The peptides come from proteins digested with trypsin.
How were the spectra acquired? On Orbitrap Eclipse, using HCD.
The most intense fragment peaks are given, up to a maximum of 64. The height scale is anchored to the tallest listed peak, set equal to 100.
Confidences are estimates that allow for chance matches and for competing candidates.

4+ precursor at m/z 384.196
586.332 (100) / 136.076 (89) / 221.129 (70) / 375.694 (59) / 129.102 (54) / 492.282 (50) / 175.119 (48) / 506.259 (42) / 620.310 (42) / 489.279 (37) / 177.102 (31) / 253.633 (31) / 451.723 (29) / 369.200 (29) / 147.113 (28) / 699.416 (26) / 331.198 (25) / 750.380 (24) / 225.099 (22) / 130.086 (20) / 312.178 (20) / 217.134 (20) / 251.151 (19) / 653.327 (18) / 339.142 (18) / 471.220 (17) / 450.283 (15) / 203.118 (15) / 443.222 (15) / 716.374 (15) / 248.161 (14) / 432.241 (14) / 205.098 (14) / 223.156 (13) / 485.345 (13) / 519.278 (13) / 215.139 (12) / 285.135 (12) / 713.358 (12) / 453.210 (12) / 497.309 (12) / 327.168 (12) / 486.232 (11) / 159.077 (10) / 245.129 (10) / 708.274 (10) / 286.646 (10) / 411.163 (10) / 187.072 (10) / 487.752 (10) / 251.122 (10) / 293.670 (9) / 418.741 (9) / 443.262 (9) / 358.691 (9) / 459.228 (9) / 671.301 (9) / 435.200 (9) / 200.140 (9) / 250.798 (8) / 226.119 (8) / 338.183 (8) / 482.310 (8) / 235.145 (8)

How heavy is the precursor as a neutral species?
A neutral mass of 1532.755 Da follows from (m/z − 1.00728) × 4.

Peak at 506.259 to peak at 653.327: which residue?
Delta = 147.068; match: phenylalanine (F) (residue mass 147.068).

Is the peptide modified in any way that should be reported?
No modifications to list.

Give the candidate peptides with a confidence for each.
APTSGGAELPFHGHR (high)

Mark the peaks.
175.119 y1, 250.798 y6^3, 253.633 y4^2, 312.178 y2, 327.168 y5^2, 369.200 y3, 375.694 y6^2, 443.222 a6, 453.210 b6-H2O, 471.220 b6, 487.752 y8-H2O^2, 506.259 y4, 653.327 y5, 671.301 b8, 750.380 y6

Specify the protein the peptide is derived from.
Haloacid dehalogenase-like hydrolase domain-containing 5 isoform X3 (Hdhd5, A0A9J7GFF1), residues 399 to 413 (other genes whose proteins hold it: 1).

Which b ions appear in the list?
b6 and b8.